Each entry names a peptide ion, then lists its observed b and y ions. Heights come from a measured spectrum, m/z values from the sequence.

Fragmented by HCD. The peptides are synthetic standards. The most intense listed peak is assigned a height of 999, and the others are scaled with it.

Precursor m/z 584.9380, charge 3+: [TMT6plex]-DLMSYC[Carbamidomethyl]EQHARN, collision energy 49
133.06 <20> [y1]
249.13 <10> [y4++]
289.16 <40> [y2]
345.20 <999> [b1]
360.20 <90> [y3]
458.28 <609> [b2]
497.26 <50> [y4]
589.32 <280> [b3]
625.32 <20> [y5]
676.35 <140> [b4]
754.36 <10> [y6]
839.42 <10> [b5]

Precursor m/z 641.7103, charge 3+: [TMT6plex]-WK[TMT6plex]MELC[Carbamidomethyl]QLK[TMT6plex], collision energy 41
376.28 <999> [y1]
387.26 <300> [b2++]
416.25 <310> [b1]
452.78 <230> [b3++]
489.36 <529> [y2]
517.30 <929> [b4++]
573.84 <230> [b5++]
617.42 <300> [y3]
653.86 <330> [b6++]
717.89 <250> [b7++]
754.44 <130> [y8++]
773.51 <150> [b2]
774.43 <30> [b8++]
777.45 <430> [y4]
890.53 <250> [y5]
904.55 <90> [b3]
1019.58 <140> [y6]
1033.59 <200> [b4]
1146.67 <80> [b5]
1150.62 <200> [y7]
1306.71 <50> [b6]
1434.76 <40> [b7]
1547.85 <20> [b8]

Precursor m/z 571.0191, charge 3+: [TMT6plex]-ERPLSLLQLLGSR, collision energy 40
175.12 <440> [y1]
216.63 <10> [y4++]
258.16 <110> [b2++]
262.15 <50> [y2]
306.69 <20> [b3++]
319.17 <280> [y3]
359.21 <90> [b1]
363.23 <30> [b4++]
406.75 <200> [b5++]
432.26 <400> [y4]
450.29 <20> [y8++]
463.29 <270> [b6++]
515.31 <70> [b2]
519.83 <450> [b7++]
545.34 <430> [y5]
583.86 <999> [b8++]
612.37 <10> [b3]
640.40 <280> [b9++]
673.40 <420> [y6]
676.92 <70> [y12++]
696.94 <50> [b10++]
725.45 <80> [b4]
786.48 <300> [y7]
812.48 <60> [b5]
899.57 <110> [y8]
925.57 <100> [b6]
986.60 <150> [y9]
1038.65 <110> [b7]
1099.68 <30> [y10]
1166.71 <120> [b8]
1196.74 <230> [y11]
1279.79 <30> [b9]

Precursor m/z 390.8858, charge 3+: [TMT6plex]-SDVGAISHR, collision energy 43
156.59 <40> [y2++]
175.12 <330> [y1]
200.11 <10> [y3++]
312.18 <70> [y2]
317.20 <110> [b1]
399.21 <360> [y3]
432.23 <999> [b2]
512.29 <90> [y4]
531.30 <150> [b3]
583.33 <30> [y5]
588.32 <360> [b4]
640.35 <40> [y6]
659.36 <50> [b5]

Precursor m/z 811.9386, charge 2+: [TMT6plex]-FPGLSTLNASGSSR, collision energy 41
175.12 <390> [y1]
262.15 <100> [y2]
349.18 <60> [y3]
377.24 <999> [b1]
406.20 <140> [y4]
474.29 <50> [b2]
493.24 <150> [y5]
531.31 <250> [b3]
564.27 <180> [y6]
623.82 <10> [y13++]
644.40 <180> [b4]
678.32 <180> [y7]
731.43 <140> [b5]
791.40 <150> [y8]
832.48 <170> [b6]
892.45 <120> [y9]
945.56 <50> [b7]
979.48 <210> [y10]
1059.60 <50> [b8]
1092.56 <60> [y11]
1130.64 <20> [b9]
1149.59 <140> [y12]
1246.64 <769> [y13]

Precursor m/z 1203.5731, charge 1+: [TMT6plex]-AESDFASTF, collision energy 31
301.21 <130> [b1]
430.25 <200> [b2]
517.28 <80> [b3]
632.31 <999> [b4]
779.38 <519> [b5]
850.41 <629> [b6]
937.45 <310> [b7]
1038.49 <140> [b8]

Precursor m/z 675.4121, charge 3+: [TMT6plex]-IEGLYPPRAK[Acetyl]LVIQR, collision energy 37
175.12 <669> [y1]
343.25 <190> [b1]
416.26 <80> [y3]
472.30 <150> [b2]
529.32 <220> [b3]
610.39 <270> [y10++]
628.41 <90> [y5]
642.40 <709> [b4]
691.92 <150> [y11++]
698.91 <180> [b10++]
755.45 <340> [b11++]
776.97 <380> [y13++]
798.52 <110> [y6]
804.99 <609> [b12++]
805.47 <999> [b5]
841.49 <539> [y14++]
861.53 <310> [b13++]
869.56 <230> [y7]
925.56 <350> [b14++]

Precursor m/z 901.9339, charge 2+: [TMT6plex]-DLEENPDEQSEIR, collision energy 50
175.12 <450> [y1]
288.20 <270> [y2]
345.20 <999> [b1]
417.25 <10> [y3]
458.28 <240> [b2]
504.28 <30> [y4]
587.32 <330> [b3]
632.34 <40> [y5]
716.37 <170> [b4]
761.38 <60> [y6]
830.41 <100> [b5]
973.46 <10> [y8]
1042.49 <20> [b7]

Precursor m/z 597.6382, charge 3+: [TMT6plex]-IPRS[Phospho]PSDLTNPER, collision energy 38
175.12 <939> [y1]
298.71 <589> [b3++]
304.16 <20> [y2]
343.25 <579> [b1]
382.21 <999> [b4++]
401.21 <270> [y3]
514.75 <20> [y9++]
515.26 <200> [y4]
531.76 <390> [b7++]
588.30 <100> [b8++]
616.30 <260> [y5]
695.85 <160> [b10++]
724.83 <50> [y12++]
729.39 <669> [y6]
844.42 <180> [y7]
931.45 <80> [y8]
1028.50 <639> [y9]